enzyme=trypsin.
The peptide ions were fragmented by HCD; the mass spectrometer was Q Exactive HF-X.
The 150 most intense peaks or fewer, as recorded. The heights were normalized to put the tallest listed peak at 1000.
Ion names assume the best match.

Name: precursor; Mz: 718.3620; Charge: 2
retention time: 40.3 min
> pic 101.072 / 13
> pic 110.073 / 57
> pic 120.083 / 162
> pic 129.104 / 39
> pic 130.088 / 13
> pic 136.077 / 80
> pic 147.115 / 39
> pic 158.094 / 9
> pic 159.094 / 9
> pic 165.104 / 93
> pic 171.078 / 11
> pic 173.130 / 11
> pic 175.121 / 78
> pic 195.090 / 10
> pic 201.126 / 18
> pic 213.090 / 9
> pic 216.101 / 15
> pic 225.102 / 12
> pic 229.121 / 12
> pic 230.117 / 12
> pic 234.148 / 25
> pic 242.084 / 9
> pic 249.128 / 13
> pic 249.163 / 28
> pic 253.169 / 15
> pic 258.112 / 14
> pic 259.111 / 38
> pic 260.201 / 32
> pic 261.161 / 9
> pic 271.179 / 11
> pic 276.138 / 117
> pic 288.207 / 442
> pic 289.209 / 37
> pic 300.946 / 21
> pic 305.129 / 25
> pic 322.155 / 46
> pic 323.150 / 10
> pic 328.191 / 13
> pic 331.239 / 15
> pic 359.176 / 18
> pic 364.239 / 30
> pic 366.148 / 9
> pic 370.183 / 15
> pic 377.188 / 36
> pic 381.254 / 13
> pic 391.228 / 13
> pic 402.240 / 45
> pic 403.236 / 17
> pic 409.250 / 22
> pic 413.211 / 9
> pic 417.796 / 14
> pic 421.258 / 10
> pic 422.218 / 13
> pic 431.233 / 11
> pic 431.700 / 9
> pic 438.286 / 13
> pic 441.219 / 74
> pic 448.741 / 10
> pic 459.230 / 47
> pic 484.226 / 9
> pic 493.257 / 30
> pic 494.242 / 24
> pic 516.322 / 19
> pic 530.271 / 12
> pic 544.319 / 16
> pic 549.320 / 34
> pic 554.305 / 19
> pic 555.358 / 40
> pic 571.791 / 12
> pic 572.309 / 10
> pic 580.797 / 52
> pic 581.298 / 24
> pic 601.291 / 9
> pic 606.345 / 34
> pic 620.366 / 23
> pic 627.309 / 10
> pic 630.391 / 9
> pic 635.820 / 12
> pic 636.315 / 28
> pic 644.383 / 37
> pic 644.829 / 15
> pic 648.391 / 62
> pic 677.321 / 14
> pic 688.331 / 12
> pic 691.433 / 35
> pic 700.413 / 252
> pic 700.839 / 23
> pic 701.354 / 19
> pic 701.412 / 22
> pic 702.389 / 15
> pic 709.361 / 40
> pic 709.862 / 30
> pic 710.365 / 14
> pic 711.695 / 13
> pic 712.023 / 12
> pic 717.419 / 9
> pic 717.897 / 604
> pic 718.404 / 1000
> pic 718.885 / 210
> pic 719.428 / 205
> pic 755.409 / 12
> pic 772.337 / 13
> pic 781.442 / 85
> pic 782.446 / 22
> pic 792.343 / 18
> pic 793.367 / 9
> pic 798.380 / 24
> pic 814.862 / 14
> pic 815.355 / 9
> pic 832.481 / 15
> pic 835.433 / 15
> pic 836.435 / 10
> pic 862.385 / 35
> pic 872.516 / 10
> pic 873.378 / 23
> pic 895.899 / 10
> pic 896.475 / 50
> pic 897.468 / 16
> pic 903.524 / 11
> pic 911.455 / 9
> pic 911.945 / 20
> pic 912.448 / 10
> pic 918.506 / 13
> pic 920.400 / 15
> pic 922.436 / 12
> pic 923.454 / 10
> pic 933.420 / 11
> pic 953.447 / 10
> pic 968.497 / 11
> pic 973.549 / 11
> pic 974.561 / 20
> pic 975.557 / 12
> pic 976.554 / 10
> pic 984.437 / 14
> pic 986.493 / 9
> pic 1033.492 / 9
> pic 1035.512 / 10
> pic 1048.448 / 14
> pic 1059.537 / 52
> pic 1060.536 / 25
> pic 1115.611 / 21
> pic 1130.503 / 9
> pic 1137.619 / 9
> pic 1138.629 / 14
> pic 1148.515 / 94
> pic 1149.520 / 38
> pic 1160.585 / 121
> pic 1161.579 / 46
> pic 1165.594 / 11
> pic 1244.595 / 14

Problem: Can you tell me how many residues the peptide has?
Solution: 11 residues long.

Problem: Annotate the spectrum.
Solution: 175.121 is y1 | 288.207 is y2 | 403.236 is y3 | 516.322 is y4 | 644.383 is y5 | 781.442 is y6 | 391.228 is y6 2+ | 896.475 is y7 | 448.741 is y7 2+ | 1059.537 is y8 | 530.271 is y8 2+ | 1160.585 is y9 | 580.797 is y9 2+ | 644.829 is y10 2+ | 276.138 is b2 | 377.188 is b3 | 792.343 is b6 | 920.400 is b7 | 1033.492 is b8 | 1148.515 is b9 | 158.094 is y1-NH3 | 271.179 is y2-NH3 | 571.791 is y9-H2O 2+ | 635.820 is y10-H2O 2+ | 636.315 is y10-NH3 2+ | 259.111 is b2-NH3 | 359.176 is b3-H2O | 1130.503 is b9-H2O | 709.361 is precursor-H2O 2+ | 201.126 is int LD-CO | 229.121 is int LD | 230.117 is int QT | 494.242 is int DHQL | 101.072 is imm(Q) | 110.073 is imm(H) | 120.083 is imm(F) | 136.077 is imm(Y) | 289.209 is y2 iso1 | 581.298 is y9 2+ iso1 | 709.862 is precursor-H2O 2+ iso1 | 710.365 is precursor-H2O 2+ iso2 | 782.446 is y6 iso1 | 1060.536 is y8 iso1 | 1149.520 is b9 iso1 | 1161.579 is y9 iso1

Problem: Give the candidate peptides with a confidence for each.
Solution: FQTYDHQLDIR
Assignment confidence: confident, 99%